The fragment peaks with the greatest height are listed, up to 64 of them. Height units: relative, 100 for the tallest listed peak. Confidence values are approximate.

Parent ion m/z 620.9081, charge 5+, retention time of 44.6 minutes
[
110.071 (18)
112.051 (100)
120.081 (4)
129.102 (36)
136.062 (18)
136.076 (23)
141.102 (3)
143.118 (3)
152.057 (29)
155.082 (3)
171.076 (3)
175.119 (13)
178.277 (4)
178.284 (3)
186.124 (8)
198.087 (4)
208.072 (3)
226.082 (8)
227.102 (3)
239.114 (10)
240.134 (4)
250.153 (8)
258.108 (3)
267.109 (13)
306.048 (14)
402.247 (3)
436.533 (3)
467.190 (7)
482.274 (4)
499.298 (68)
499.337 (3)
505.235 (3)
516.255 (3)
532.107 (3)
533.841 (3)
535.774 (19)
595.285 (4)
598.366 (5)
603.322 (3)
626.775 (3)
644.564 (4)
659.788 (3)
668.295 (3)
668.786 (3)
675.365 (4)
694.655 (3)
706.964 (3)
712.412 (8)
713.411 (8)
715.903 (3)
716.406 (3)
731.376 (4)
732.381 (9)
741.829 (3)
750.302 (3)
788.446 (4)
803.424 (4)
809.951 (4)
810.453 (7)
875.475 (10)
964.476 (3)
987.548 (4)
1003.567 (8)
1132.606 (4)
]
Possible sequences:
  HEAEKPETSENTETSGKIEKYNVPLNR [confident, 99%]
Molecular formula: C131H210N38O49
Theoretical neutral mass: 3099.5109 Da
Mass error: -2.2 ppm
Cleavages seen: 15 of 26
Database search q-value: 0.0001
Source protein: LIM domain and actin-binding protein 1 (Lima1, Q9ERG0)
Protein's organism: Mus musculus
Observed mass: 3099.504 Da
Peak annotations:
imm. H	110.071
imm. Y	136.076
y_1+	175.119
a_2+	239.114
y_4++	250.153
b_2+	267.109
y_3+	402.247
b_4+	467.190
y_4-NH3+	482.274
y_4+	499.298
b_9++	505.235
b_5+	595.285
y_5+	598.366
b_11++	626.775
b_12-H2O++	668.295
b_12-NH3++	668.786
y_6+	712.412
y_12++	715.903
y_12++ iso1	716.406
b_13++	741.829
y_14++	809.951
y_14++ iso1	810.453
y_7+	875.475
y_8+	1003.567
y_9+	1132.606

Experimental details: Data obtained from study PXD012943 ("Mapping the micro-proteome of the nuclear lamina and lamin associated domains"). Sampled organism(s): Mus musculus. The digestion used trypsin. Fragmentation: HCD; instrument: LTQ Orbitrap.